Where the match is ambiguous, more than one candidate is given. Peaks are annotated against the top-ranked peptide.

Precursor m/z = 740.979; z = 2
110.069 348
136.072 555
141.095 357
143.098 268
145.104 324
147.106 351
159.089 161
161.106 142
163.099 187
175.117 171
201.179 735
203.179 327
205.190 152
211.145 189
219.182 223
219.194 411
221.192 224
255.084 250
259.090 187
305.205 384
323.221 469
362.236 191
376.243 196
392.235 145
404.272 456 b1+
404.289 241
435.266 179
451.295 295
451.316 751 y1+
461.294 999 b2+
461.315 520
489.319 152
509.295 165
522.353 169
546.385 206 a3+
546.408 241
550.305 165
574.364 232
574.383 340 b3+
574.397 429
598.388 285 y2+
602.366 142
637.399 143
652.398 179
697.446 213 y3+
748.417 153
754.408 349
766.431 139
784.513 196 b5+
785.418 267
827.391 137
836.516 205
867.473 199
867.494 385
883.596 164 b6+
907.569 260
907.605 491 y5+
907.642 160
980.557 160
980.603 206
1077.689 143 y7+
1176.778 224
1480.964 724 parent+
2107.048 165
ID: [+304.2054]-VGIPLVFK[+304.2054] (prob. 99%)
Modifications: an iTRAQ 8-plex tag on the N-terminus and an iTRAQ 8-plex tag on K8
Formula: C58[13C]14H121N15[15N]2O15
Matched intensity: 27%
Cleavages seen: 6 of 7
Observed mass: 1479.943 Da

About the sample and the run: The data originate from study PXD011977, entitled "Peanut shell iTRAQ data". Sample species: Arachis hypogaea. Cleavage enzyme: trypsin. Instrument | TripleTOF 5600.